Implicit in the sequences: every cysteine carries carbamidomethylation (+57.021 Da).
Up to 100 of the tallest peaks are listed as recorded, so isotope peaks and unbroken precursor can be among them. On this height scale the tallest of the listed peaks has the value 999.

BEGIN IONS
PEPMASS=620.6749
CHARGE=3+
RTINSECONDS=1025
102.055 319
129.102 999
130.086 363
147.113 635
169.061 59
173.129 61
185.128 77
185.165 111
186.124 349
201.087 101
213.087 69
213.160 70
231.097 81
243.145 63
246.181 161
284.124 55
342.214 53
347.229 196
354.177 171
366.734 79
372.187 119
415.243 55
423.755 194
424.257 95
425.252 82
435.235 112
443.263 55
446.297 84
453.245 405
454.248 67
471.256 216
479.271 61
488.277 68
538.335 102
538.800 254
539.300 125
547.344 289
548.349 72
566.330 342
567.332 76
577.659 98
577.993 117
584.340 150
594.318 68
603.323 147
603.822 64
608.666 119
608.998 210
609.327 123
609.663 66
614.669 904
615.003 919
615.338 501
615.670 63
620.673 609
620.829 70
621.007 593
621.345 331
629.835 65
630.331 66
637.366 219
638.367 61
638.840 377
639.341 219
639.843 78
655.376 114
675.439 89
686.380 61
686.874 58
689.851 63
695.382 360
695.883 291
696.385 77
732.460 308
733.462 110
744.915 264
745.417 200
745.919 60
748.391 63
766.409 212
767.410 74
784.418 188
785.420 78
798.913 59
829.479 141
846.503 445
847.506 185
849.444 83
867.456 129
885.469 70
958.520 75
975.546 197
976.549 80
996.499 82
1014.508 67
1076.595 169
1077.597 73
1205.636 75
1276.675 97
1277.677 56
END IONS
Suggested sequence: EGGKVIAETENGKTVTVK
Posterior probability: 99%
Other possibilities: nothing close
Mods: none
Calculated mass: 1859.0000 Da
Precursor mass error: +1.5 ppm
Explained intensity: 93%
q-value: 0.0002
From protein: Myosin-6 (MYH6, P13533)
Species: Homo sapiens
Fragment matches:
102.06: a1
129.10: y1-H2O
130.09: y1-NH3
147.11: y1
169.06: b2-H2O
185.13: IA internal
185.17: VI-CO internal
186.12: GK internal
201.09: AE internal
213.09: ET-H2O internal
213.16: VI internal
231.10: ET internal
243.15: GGK internal
246.18: y2
342.21: GGKV internal
347.23: y3
354.18: b4-H2O
366.73: y7 2+
372.19: b4
415.24: y8-NH3 2+
423.76: y8 2+
424.26: y8 2+ isotope
443.26: a5
446.30: y4
453.25: b5-H2O
454.25: b5-H2O isotope
471.26: b5
479.27: y9-H2O 2+
488.28: y9 2+
538.80: y10 2+
539.30: y10 2+ isotope
547.34: y5
548.35: y5 isotope
566.33: b6-H2O
567.33: b6-H2O isotope
577.66: y17 3+
577.99: y17 3+ isotope
584.34: b6
594.32: y11-H2O 2+
603.32: y11 2+
603.82: y11 2+ isotope
614.67: parent-H2O 3+
615.00: parent-H2O 3+ isotope
615.34: parent-H2O 3+ 2nd isotope
615.67: parent-H2O 3+ 3rd isotope
620.67: parent 3+
621.01: parent 3+ isotope
621.35: parent 3+ 2nd isotope
629.84: y12-H2O 2+
630.33: y12-NH3 2+
637.37: b7-H2O
638.37: b7-H2O isotope
638.84: y12 2+
639.34: y12 2+ isotope
639.84: y12 2+ 2nd isotope
655.38: b7
675.44: y6
686.38: y13-H2O 2+
695.38: y13 2+
695.88: y13 2+ isotope
696.39: y13 2+ 2nd isotope
732.46: y7
733.46: y7 isotope
744.92: y14 2+
745.42: y14 2+ isotope
745.92: y14 2+ 2nd isotope
748.39: b15-H2O 2+
766.41: b8-H2O
767.41: b8-H2O isotope
784.42: b8
785.42: b8 isotope
798.91: b16-H2O 2+
829.48: y8-NH3
846.50: y8
847.51: y8 isotope
867.46: b9-H2O
885.47: b9
958.52: y9-NH3
975.55: y9
976.55: y9 isotope
996.50: b10-H2O
1014.51: b10
1076.60: y10
1077.60: y10 isotope
1205.64: y11
1276.68: y12
1277.68: y12 isotope

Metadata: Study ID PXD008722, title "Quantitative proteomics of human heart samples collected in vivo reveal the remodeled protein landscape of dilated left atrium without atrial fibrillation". Sample: Homo sapiens. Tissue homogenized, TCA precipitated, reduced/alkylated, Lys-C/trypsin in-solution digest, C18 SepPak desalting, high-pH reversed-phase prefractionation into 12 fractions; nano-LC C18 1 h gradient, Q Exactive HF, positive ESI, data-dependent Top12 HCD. Sample conditions: material: right atrium biopsy; clinical group: mitral valve regurgitation; fraction: 6. Proteins were subjected to digestion with trypsin. The fragmentation method was HCD.